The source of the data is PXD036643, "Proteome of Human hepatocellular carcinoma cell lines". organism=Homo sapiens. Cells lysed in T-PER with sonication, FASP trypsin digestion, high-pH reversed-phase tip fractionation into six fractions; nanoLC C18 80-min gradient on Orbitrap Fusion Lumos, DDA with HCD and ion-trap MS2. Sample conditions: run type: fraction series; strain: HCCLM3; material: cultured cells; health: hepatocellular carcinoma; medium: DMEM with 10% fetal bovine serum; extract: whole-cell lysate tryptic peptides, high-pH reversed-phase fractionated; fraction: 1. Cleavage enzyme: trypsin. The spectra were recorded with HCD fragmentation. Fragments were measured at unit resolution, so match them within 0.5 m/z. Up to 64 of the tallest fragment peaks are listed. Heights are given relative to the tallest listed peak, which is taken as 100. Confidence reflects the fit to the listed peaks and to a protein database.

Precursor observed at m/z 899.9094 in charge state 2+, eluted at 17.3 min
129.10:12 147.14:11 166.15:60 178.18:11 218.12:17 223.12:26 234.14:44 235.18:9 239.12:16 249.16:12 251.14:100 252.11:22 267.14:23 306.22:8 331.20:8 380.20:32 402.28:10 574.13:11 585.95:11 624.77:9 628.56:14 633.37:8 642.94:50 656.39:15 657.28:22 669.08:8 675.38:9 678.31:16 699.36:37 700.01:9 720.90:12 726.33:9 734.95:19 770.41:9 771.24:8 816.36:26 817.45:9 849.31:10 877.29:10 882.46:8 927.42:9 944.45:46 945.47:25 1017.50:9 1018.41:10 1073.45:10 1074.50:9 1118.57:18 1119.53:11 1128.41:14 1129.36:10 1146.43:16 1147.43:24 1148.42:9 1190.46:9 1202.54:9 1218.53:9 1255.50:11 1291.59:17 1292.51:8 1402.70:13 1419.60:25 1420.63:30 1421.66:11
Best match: IHEGC[+57.0215]EEPATHNALAK and a sodium ion in place of a proton (+21.982 Da), position not fixed by the fragments
P(correct): 0.90
Could also be: none found
Protein match: Clathrin heavy chain 1 (CLTC, Q00610)
Organism: Homo sapiens
Neutral mass: 1797.804 Da
What each peak is: 147.14 (y1); 218.12 (y2); 331.20 (y3); 402.28 (y4); 1073.45 (y10); 1202.54 (y11); 1419.60 (y13); 251.14 (b2); 380.20 (b3); 726.33 (b6); 877.29 (b7); 1146.43 (b10); 699.36 (b12++); 734.95 (b13++); 129.10 (y1-H2O); 1128.41 (b10-H2O); 223.12 (a2); 849.31 (a7); 1255.50 (a11); 1074.50 (y10 isotope); 1129.36 (b10-H2O isotope)